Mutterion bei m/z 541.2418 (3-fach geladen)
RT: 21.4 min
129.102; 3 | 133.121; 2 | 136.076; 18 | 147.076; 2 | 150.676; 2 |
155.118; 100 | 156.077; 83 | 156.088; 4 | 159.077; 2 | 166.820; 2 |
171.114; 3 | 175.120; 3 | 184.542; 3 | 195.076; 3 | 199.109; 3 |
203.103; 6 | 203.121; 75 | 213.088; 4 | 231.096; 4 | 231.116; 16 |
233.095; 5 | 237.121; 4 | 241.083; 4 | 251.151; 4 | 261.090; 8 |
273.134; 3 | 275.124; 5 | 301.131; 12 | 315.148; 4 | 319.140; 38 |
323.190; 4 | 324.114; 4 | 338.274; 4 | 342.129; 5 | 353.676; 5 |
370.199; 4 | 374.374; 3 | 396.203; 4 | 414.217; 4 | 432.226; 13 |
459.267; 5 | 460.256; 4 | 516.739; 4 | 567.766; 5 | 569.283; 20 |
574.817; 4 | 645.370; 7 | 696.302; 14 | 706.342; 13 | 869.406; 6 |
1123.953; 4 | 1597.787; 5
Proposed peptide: VMEETYYHHIYH
Confidence in the match: secure
PTMs: none; Theoretical neutral mass: 1620.7031 Da; Share of listed intensity explained: 62%; Bonds covered: 8 of 11; Protein: Protein adenylyltransferase FICD (FICD, Q9BVA6); Organism: Homo sapiens; Order not shown by the fragments: V1-M2, E3-T5
Explained peaks: 136.076 -> imm Y | 156.077 -> y1 | 203.103 -> int. ET-CO | 203.121 -> a2 | 213.088 -> int. ET-H2O | 231.096 -> int. ET | 231.116 -> b2 | 233.095 -> int. ME-CO | 251.151 -> int. HI | 261.090 -> int. ME | 275.124 -> int. HH | 301.131 -> y2-H2O | 319.140 -> y2 | 353.676 -> y5^2+ | 432.226 -> y3 | 516.739 -> y7^2+ | 569.283 -> y4 | 696.302 -> y10^2+ | 706.342 -> y5 | 869.406 -> y6

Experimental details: Biological source: Homo sapiens. HEK cell lysates AMPylated in vitro with HYPE variants and alkyne ATP probe, enrichment and tryptic digestion, LC-MS/MS on a Q Exactive. The data were collected using HCD fragmentation.